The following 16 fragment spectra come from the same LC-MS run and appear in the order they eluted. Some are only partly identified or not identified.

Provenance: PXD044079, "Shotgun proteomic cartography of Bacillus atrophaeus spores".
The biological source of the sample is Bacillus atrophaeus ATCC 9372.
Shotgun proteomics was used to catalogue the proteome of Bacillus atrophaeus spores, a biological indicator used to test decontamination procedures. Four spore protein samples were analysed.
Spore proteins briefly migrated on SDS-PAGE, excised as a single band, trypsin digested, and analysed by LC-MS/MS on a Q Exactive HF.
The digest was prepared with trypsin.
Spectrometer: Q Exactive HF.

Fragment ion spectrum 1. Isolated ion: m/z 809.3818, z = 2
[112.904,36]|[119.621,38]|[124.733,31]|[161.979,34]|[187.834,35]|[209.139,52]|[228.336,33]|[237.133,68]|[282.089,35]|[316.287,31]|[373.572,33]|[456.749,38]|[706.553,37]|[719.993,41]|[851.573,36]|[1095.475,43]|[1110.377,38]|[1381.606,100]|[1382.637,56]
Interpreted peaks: 209.14 [a(2)], 237.13 [b(2)], 1381.61 [y(12)]
Rank 1: HVATNQQGGQMQYR
Assignment confidence: 60%
Could also be: anything else (prob. 40%)

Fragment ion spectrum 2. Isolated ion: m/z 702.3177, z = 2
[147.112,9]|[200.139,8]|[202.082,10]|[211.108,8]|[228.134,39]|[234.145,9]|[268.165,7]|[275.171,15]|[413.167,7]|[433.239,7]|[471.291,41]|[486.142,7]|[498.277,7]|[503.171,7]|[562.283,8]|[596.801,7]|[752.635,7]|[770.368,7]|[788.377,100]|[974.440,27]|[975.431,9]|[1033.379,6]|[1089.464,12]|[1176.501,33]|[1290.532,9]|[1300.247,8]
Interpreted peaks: 147.11 [y(1)], 200.14 [a(2)], 202.08 [internal NS], 211.11 [b(2)-NH3], 228.13 [b(2)], 234.15 [y(2)], 413.17 [b(4)-NH3], 433.24 [y(5)], 562.28 [y(6)], 770.37 [y(8)-H2O], 788.38 [y(8)], 974.44 [y(10)], 1089.46 [y(11)], 1176.50 [y(12)], 1290.53 [y(13)]
Rank 1: INSDGEPEEGAASK
Assignment confidence: 99%
Modified residues: none | Calculated monoisotopic mass: 1402.6212 Da | Error: -0.3 ppm | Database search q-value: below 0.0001 | Order taken from the database: G5-E6, P7-E8, G10-A12

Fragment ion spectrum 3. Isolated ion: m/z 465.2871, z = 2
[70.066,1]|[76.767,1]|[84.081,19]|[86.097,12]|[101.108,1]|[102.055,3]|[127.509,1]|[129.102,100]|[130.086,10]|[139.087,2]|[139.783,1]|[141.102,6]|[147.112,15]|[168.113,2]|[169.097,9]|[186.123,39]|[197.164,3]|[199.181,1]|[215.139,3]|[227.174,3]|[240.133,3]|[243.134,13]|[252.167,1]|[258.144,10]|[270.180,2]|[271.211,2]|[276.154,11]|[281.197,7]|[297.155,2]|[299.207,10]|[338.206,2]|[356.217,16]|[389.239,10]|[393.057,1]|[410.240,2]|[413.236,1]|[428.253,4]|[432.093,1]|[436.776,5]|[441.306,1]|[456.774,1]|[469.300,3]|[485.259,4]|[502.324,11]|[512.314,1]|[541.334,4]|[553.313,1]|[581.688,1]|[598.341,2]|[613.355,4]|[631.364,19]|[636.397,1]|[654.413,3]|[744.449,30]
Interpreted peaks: 84.08 [Imm-K-NH3], 86.10 [Imm-L/I], 101.11 [Imm-K], 102.06 [Imm-E], 129.10 [y(1)-H2O], 130.09 [y(1)-NH3], 147.11 [y(1)], 168.11 [b(2)-H2O], 169.10 [b(2)-NH3], 186.12 [b(2)], 199.18 [internal LL-CO], 215.14 [internal IE-CO], 227.17 [internal LL], 243.13 [internal IE], 258.14 [y(2)-H2O], 271.21 [a(3)], 276.15 [y(2)], 281.20 [b(3)-H2O], 299.21 [b(3)], 338.21 [internal IEL-H2O], 356.22 [internal IEL], 389.24 [y(3)], 410.24 [b(4)-H2O], 428.25 [b(4)], 436.78 [y(7)++], 456.77 [precursor-NH3++], 469.30 [internal IELL], 485.26 [internal ELLE], 502.32 [y(4)], 541.33 [b(5)], 613.36 [y(5)-H2O], 631.36 [y(5)], 654.41 [b(6)], 744.45 [y(6)]
Rank 1: GKIELLEK
Assignment confidence: 99%
Modified residues: none | Calculated monoisotopic mass: 928.5593 Da | Error: +0.3 ppm | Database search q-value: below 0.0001 | Order taken from the database: none

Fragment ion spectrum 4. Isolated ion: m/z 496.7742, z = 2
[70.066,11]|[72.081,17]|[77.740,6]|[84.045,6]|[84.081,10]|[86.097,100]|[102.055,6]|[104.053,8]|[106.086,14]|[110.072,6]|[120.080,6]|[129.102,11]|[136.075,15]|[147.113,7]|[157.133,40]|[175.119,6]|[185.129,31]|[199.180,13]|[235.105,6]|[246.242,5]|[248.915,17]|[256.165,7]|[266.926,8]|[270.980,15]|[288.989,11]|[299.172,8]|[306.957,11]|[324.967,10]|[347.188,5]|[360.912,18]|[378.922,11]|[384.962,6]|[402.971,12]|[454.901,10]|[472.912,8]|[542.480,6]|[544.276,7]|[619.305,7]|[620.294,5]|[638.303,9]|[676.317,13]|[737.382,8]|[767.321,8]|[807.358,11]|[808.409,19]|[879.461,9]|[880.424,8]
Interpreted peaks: 72.08 [Imm-V], 84.05 [Imm-E-H2O], 84.08 [Imm-K-NH3], 86.10 [Imm-L/I], 102.06 [Imm-E], 129.10 [y(1)-H2O], 136.08 [Imm-Y], 147.11 [y(1)], 157.13 [a(2)], 185.13 [b(2)], 256.17 [b(3)], 299.17 [internal AVQ], 347.19 [y(3)], 620.29 [y(5)-H2O], 638.30 [y(5)], 737.38 [y(6)], 808.41 [y(7)], 879.46 [y(8)]
Rank 1: LAAVQYAEK
Assignment confidence: 99%
Modified residues: none | Calculated monoisotopic mass: 991.5338 Da | Error: +0.0 ppm | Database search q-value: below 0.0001 | Order taken from the database: Q5-Y6, A7-E8

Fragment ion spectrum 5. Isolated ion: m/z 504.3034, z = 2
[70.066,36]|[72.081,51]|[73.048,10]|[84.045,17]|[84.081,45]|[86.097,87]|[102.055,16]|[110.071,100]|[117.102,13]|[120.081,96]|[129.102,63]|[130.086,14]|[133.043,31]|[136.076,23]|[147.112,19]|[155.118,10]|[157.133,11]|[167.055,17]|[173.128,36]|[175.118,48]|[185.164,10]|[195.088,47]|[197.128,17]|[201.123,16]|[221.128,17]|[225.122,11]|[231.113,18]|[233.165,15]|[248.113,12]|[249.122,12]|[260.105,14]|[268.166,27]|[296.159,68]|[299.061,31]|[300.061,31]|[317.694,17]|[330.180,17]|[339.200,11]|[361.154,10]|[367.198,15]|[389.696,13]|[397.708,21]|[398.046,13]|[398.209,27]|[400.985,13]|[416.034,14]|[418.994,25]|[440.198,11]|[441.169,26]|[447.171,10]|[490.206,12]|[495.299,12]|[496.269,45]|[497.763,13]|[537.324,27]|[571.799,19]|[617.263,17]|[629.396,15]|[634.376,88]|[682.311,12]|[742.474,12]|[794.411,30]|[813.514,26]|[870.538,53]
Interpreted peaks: 72.08 [Imm-V], 84.05 [Imm-E-H2O], 86.10 [Imm-L/I], 102.06 [Imm-E], 110.07 [Imm-H], 175.12 [y(1)], 195.09 [b(2)], 248.11 [b(3)-H2O], 495.30 [precursor-H2O++], 629.40 [y(5)], 742.47 [y(6)], 813.51 [y(7)], 870.54 [y(8)]
Rank 1: HGALIVIER
Assignment confidence: 99%
Modified residues: none | Calculated monoisotopic mass: 1006.5924 Da | Error: -0.1 ppm | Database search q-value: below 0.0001 | Order taken from the database: I5-E8

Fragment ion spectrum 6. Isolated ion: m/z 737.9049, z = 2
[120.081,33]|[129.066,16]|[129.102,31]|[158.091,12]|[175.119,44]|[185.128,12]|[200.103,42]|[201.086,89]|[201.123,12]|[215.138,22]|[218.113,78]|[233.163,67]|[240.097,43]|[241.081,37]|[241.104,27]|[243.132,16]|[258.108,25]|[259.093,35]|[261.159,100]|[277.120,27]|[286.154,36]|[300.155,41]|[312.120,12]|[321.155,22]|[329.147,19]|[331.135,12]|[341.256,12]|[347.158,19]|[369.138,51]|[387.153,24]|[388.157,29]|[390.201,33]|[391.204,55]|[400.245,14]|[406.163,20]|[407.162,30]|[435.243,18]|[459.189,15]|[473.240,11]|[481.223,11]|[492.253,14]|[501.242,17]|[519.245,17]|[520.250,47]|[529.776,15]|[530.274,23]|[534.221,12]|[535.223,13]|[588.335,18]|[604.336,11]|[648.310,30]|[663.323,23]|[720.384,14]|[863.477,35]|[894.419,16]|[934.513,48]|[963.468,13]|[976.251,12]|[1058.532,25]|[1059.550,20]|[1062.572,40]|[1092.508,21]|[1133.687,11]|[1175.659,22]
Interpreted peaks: 120.08 [Imm-F], 158.09 [y(1)-NH3], 175.12 [y(1)], 201.09 [b(2)], 300.16 [b(3)], 588.34 [y(10)++], 863.48 [y(7)], 934.51 [y(8)], 1062.57 [y(9)], 1175.66 [y(10)]
Rank 1: EAVLQAGFQVEKR
Assignment confidence: 99%
Modified residues: none | Calculated monoisotopic mass: 1473.7940 Da | Error: +0.9 ppm | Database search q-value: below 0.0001 | Order taken from the database: E1-A2, G7-K12

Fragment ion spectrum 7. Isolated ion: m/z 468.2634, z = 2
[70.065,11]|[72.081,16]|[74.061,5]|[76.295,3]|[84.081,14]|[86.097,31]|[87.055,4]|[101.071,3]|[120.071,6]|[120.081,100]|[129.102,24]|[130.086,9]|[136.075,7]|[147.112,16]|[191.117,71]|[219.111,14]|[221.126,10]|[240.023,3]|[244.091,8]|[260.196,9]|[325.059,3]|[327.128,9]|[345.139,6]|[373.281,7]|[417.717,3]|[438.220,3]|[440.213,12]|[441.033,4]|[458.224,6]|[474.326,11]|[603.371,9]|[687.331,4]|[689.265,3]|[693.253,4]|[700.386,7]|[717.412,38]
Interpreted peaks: 74.06 [Imm-T], 84.08 [Imm-K-NH3], 86.10 [Imm-L/I], 87.06 [Imm-N], 120.08 [Imm-F], 129.10 [y(1)-H2O], 130.09 [y(1)-NH3], 147.11 [y(1)], 191.12 [a(2)], 219.11 [b(2)], 244.09 [internal NE], 260.20 [y(2)], 327.13 [internal NET-H2O], 345.14 [internal NET], 373.28 [y(3)], 458.22 [internal NETL], 474.33 [y(4)], 603.37 [y(5)], 700.39 [y(6)-NH3], 717.41 [y(6)]
Rank 1: AFNETLLK
Assignment confidence: 99%
Modified residues: none | Calculated monoisotopic mass: 934.5124 Da | Error: -0.1 ppm | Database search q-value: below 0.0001 | Order taken from the database: A1-F2

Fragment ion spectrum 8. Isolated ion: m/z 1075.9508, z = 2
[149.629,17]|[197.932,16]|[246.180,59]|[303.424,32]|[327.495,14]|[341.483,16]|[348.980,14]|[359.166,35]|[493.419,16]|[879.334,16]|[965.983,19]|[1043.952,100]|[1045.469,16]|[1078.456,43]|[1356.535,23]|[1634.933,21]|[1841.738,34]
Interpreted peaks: 246.18 [y(2)], 359.17 [b(3)], 1043.95 [precursor-CH4SO++], 1078.46 [b(9)], 1356.54 [b(11)]
Rank 1: SDRPWTGYDYDTM[Oxidation]ADDVK
Assignment confidence: 60%
Could also be: anything else (prob. 40%)

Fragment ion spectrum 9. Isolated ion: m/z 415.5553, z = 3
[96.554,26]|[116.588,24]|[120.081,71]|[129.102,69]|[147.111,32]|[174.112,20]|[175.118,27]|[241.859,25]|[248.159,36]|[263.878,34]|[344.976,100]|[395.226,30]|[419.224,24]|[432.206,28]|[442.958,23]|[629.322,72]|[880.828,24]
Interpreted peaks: 120.08 [Imm-F], 129.10 [y(1)-H2O], 147.11 [y(1)], 248.16 [y(2)], 395.23 [y(3)], 419.22 [internal IASF], 432.21 [b(4)], 629.32 [y(5)]
Rank 1: TKDSIASFFTK
Assignment confidence: 99%
Modified residues: none | Calculated monoisotopic mass: 1243.6449 Da | Error: -0.6 ppm | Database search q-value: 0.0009 | Order taken from the database: T1-S4, I5-A6, S7-F8

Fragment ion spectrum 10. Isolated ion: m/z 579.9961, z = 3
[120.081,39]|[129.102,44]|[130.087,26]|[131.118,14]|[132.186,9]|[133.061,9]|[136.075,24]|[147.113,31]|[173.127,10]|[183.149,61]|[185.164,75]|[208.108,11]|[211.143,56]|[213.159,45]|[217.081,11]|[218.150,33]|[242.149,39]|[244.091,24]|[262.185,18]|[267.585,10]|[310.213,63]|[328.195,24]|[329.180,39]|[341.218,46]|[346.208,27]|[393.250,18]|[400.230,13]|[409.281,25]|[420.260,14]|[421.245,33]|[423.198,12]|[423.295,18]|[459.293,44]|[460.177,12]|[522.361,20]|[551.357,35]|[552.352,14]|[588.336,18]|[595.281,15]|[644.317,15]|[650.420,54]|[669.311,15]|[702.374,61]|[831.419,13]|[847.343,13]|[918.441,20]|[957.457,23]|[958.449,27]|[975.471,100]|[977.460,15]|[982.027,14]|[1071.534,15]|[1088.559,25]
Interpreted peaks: 129.10 [y(1)-H2O], 130.09 [y(1)-NH3], 147.11 [y(1)], 183.15 [internal PI-CO], 185.16 [a(2)], 211.14 [internal PI], 213.16 [b(2)], 217.08 [internal SE], 218.15 [y(2)], 242.15 [internal LQ], 244.09 [internal EN], 310.21 [internal PIV], 328.20 [y(3)-H2O], 329.18 [y(3)-NH3], 341.22 [b(3)], 346.21 [y(3)], 420.26 [b(4)-H2O], 421.25 [b(4)-NH3], 423.30 [internal PIVI], 459.29 [y(4)], 551.36 [b(5)], 588.34 [y(5)], 650.42 [b(6)], 702.37 [y(6)], 831.42 [y(7)], 918.44 [y(8)], 957.46 [y(9)-H2O], 958.45 [y(9)-NH3], 975.47 [y(9)], 1071.53 [y(10)-NH3], 1088.56 [y(10)]
Rank 1: VLQPIVIGSENEIQAK
Assignment confidence: 99%
Modified residues: none | Calculated monoisotopic mass: 1736.9672 Da | Error: -0.4 ppm | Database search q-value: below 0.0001 | Order taken from the database: V1-L2, P4-I5

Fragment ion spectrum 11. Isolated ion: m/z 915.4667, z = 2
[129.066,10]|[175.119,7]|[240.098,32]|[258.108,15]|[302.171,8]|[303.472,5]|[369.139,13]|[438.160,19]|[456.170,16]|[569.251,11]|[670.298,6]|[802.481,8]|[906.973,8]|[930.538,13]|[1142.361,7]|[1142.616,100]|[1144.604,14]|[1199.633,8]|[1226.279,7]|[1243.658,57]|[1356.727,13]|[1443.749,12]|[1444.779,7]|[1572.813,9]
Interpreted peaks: 175.12 [y(1)], 240.10 [b(2)-H2O], 258.11 [b(2)], 302.17 [internal SIT], 369.14 [b(3)-H2O], 456.17 [b(4)-H2O], 569.25 [b(5)-H2O], 670.30 [b(6)-H2O], 802.48 [y(7)], 930.54 [y(8)], 1142.62 [y(10)], 1243.66 [y(11)], 1356.73 [y(12)], 1572.81 [y(14)]
Rank 1: EQESITPDQSLLQSVR
Assignment confidence: 90%
Modified residues: none | Calculated monoisotopic mass: 1828.9167 Da | Error: +1.2 ppm | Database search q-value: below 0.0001 | Order taken from the database: E1-Q2, E3-S4, P7-D8, S10-V15

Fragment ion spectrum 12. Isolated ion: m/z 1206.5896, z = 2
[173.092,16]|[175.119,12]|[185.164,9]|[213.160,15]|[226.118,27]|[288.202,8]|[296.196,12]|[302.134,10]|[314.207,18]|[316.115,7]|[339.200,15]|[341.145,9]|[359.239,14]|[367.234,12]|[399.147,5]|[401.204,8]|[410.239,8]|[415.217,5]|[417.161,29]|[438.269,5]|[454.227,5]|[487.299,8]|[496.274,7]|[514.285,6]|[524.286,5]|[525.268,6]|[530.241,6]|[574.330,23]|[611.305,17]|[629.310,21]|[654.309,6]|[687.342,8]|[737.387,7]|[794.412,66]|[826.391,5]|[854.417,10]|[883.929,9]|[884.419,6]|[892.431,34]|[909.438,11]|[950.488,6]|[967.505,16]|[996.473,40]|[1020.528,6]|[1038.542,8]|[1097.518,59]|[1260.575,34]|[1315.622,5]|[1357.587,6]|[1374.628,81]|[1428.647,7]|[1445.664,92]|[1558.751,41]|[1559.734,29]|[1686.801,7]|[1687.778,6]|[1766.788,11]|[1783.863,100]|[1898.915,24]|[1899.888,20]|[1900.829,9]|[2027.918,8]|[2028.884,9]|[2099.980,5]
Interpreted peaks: 173.09 [internal TA], 175.12 [y(1)], 185.16 [a(2)], 213.16 [b(2)], 226.12 [internal PQ], 288.20 [y(2)], 296.20 [b(3)-H2O], 302.13 [internal TAE], 314.21 [b(3)], 316.12 [internal AED], 339.20 [internal PQL], 341.15 [internal DPQ], 359.24 [y(3)], 367.23 [b(4)-H2O], 410.24 [internal PQLA], 415.22 [internal LTAE], 417.16 [internal TAED], 454.23 [internal DPQL], 487.30 [y(4)], 496.27 [b(5)-H2O], 514.29 [b(5)], 574.33 [y(5)], 611.31 [b(6)-H2O], 629.31 [b(6)], 687.34 [internal PQLANY], 737.39 [y(6)], 794.41 [y(7)], 854.42 [b(8)], 883.93 [y(16)-NH3++], 892.43 [y(16)++], 909.44 [y(8)], 950.49 [b(9)-NH3], 967.51 [b(9)], 996.47 [y(9)], 1020.53 [b(10)-H2O], 1038.54 [b(10)], 1097.52 [y(10)], 1260.58 [y(11)], 1357.59 [y(12)-NH3], 1374.63 [y(12)], 1428.65 [y(13)-NH3], 1445.66 [y(13)], 1558.75 [y(14)], 1686.80 [y(15)], 1783.86 [y(16)], 2027.92 [y(18)]
Rank 1: VLTAEDPQLANYTSDGYSQALR
Assignment confidence: 99%
Modified residues: none | Calculated monoisotopic mass: 2411.1605 Da | Error: +1.7 ppm | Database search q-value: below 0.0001 | Order taken from the database: V1-L2

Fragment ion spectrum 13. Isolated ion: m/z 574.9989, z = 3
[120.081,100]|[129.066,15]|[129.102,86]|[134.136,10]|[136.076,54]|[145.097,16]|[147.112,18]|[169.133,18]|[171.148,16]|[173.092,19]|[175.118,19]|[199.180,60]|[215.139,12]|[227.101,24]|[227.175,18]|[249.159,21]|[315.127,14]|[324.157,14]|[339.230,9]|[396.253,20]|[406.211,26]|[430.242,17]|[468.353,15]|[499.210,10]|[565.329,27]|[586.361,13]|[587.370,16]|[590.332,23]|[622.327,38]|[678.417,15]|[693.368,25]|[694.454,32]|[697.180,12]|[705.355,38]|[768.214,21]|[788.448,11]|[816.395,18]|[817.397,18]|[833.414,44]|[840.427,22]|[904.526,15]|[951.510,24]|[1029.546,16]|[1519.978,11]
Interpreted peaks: 129.10 [y(1)-H2O], 147.11 [y(1)], 169.13 [b(3)-H2O++], 199.18 [a(2)], 227.18 [b(2)], 315.13 [internal QDA], 324.16 [internal PEP], 396.25 [b(7)++], 406.21 [y(3)], 468.35 [b(4)], 590.33 [y(5)], 694.45 [b(6)], 705.36 [y(6)], 816.40 [y(7)-NH3], 817.40 [y(7)-NH3 isotope], 833.41 [y(7)], 1029.55 [y(9)]
Rank 1: LLKLPEPVQDAIMQK
Assignment confidence: 99%
Modified residues: none | Calculated monoisotopic mass: 1721.9750 Da | Error: -0.1 ppm | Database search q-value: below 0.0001 | Order taken from the database: K3-L4, P5-E6, A11-I12, M13-Q14

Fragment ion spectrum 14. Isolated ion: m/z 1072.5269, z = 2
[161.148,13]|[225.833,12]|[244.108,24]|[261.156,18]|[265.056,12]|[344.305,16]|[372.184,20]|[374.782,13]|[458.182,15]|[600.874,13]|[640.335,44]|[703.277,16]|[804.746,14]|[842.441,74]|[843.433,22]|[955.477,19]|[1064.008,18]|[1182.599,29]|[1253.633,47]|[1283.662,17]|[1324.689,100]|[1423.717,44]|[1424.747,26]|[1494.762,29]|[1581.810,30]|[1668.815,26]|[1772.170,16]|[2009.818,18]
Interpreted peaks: 244.11 [b(2)], 261.16 [y(2)], 372.18 [y(3)-H2O], 458.18 [b(4)-H2O], 640.34 [y(5)], 703.28 [b(7)-H2O], 955.48 [y(8)], 1064.01 [precursor-NH3++], 1182.60 [y(10)], 1253.63 [y(11)], 1324.69 [y(12)], 1423.72 [y(13)], 1494.76 [y(14)], 1581.81 [y(15)], 1668.82 [y(16)]
Rank 1: WGMTSSAVAANILSDHIENK
Assignment confidence: 90%
Modified residues: none | Calculated monoisotopic mass: 2143.0368 Da | Error: +1.1 ppm | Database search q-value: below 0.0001 | Order taken from the database: W1-G2, M3-T4, N11-I12, L13-D15, H16-E18, N19-K20

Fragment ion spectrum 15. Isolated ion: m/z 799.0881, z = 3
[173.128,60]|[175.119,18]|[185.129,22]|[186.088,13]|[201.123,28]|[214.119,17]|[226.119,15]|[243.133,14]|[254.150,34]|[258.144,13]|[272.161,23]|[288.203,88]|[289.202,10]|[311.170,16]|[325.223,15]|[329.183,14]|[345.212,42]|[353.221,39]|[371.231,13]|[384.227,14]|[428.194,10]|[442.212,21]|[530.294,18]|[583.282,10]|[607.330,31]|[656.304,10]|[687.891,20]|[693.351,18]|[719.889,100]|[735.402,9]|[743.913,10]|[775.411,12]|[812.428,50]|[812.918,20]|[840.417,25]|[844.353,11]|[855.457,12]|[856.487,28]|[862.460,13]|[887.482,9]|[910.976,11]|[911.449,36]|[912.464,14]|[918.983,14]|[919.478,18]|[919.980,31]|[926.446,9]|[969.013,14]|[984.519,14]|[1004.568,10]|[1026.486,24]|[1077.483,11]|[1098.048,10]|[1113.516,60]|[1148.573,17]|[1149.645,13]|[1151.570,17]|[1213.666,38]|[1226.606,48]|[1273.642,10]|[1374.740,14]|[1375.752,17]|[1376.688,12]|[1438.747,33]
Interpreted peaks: 173.13 [a(2)], 175.12 [y(1)], 185.13 [internal IA], 186.09 [internal GQ], 201.12 [b(2)], 214.12 [internal VN], 226.12 [internal QP], 254.15 [b(3)-H2O], 272.16 [b(3)], 288.20 [y(2)], 311.17 [b(4)-H2O], 325.22 [internal PKV], 329.18 [b(4)], 442.21 [b(5)-H2O], 607.33 [y(10)++], 656.30 [b(7)-NH3], 687.89 [y(13)-CH4SO++], 719.89 [y(13)++], 775.41 [y(14)-NH3++], 812.43 [y(15)++], 856.49 [y(7)], 918.98 [y(17)++], 919.48 [y(17)++ isotope], 919.98 [y(17)++ 2nd isotope], 1213.67 [y(10)]
Rank 1: SIAGMVNVGQPGAPM[Oxidation]LPKVEDLR
Assignment confidence: 90%
Modified residues: oxidation on M15 | Calculated monoisotopic mass: 2394.2399 Da | Error: +1.1 ppm | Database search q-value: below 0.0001 | Order taken from the database: S1-I2, M5-V6, N7-V8, G9-Q10, P11-A13, P14-L16, P17-D21

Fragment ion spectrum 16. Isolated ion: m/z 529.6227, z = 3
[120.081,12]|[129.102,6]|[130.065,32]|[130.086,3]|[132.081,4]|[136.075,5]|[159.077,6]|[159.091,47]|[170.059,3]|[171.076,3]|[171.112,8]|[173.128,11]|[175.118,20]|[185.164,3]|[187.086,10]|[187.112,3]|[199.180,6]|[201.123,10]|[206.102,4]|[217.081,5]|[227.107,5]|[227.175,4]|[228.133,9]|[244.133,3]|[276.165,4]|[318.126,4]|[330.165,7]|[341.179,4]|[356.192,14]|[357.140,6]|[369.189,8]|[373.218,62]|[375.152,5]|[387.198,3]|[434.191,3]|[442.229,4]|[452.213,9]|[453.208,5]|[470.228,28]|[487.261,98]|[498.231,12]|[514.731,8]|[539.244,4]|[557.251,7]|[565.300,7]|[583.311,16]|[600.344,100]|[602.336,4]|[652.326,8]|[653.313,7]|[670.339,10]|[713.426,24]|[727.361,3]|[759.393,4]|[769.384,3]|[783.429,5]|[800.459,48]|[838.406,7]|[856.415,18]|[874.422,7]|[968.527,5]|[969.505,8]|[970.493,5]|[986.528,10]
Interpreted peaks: 159.08 [internal GT], 159.09 [Imm-W], 171.11 [b(2)], 173.13 [internal SI-CO], 175.12 [y(1)], 187.11 [y(3)++], 199.18 [internal II-CO], 201.12 [internal SI], 217.08 [internal SE], 227.18 [internal II], 228.13 [internal IN], 244.13 [y(4)++], 276.17 [y(2)], 318.13 [internal TSE], 330.17 [internal SEI], 341.18 [b(4)-H2O], 356.19 [y(3)-NH3], 369.19 [internal IWS-H2O], 373.22 [y(3)], 375.15 [internal GTSE], 387.20 [internal IWS], 487.26 [y(4)], 583.31 [b(6)-H2O], 600.34 [y(5)], 713.43 [y(6)], 769.38 [b(7)-H2O], 783.43 [y(7)-NH3], 800.46 [y(7)], 856.42 [b(8)-H2O], 874.42 [b(8)], 968.53 [y(8)-H2O], 969.51 [b(9)-H2O], 986.53 [y(8)]
Rank 1: LGTSEIWSIINPTR
Assignment confidence: 99%
Modified residues: none | Calculated monoisotopic mass: 1585.8464 Da | Error: -0.1 ppm | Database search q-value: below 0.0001 | Order taken from the database: L1-G2, T3-I6